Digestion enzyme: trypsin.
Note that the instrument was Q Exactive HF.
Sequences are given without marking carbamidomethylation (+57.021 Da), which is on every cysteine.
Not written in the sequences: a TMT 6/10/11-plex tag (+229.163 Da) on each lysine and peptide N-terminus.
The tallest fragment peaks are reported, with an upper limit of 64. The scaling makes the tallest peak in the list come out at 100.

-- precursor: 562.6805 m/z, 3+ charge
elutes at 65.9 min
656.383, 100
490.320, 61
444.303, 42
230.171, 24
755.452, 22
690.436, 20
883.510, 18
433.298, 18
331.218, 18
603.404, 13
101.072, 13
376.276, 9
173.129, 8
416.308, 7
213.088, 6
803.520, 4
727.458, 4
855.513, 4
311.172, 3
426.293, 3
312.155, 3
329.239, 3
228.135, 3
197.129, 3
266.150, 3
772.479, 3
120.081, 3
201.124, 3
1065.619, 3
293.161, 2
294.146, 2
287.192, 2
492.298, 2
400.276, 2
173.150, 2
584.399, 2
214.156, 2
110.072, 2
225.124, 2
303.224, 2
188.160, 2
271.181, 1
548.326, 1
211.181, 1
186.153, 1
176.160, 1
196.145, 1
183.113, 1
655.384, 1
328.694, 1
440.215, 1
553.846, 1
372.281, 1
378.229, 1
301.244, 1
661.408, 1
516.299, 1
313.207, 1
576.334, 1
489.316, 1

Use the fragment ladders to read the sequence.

From precursor m/z 562.6805 and charge 3+, the neutral mass comes to 1685.020 Da.

The y ladder begins at 19.018 (water plus a proton) and is read from the C-terminus:
y1 376.276: +357.258 = K(+229.16)
y2 433.298: +57.022 = G
y3 490.320: +57.022 = G
y4 603.404: +113.084 = L/I
y5 690.436: +87.032 = S
y6 803.520: +113.084 = L/I
Step from the last y ion to MH+: 882.51 = a gap, not read here

b series from the N-terminal end, starting value H+ (1.007):
b1 331.218: +330.211 = T with the terminal +229.16
b2 444.303: +113.085 = L/I
b4 656.383: +212.080 = a gap (could be D + P, in either order)
b5 755.452: +99.069 = V
b6 883.510: +128.058 = Q

Combined: TL<212.080>VQLSLGGK. These steps give only the mass of each gap. L is written for L/I.

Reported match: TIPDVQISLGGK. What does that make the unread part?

212.080: PD, 212.080 by calculation
The peptide's calculated mass is 1685.013 Da.

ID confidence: 99%
Explained peaks:
656.383 b4
490.320 y3
444.303 b2
230.171 cleaved tag
755.452 b5
690.436 y5
883.510 b6
433.298 y2
331.218 b1
603.404 y4
101.072 immonium Q
376.276 y1
173.129 int(IS-CO)
416.308 a2
213.088 int(PD)
803.520 y6
727.458 a5
855.513 a6
426.293 b2-H2O
312.155 int(PDV)
228.135 int(VQ)
201.124 int(IS)
1065.619 b8-H2O
303.224 a1
183.113 int(IS-H2O)
440.215 int(PDVQ)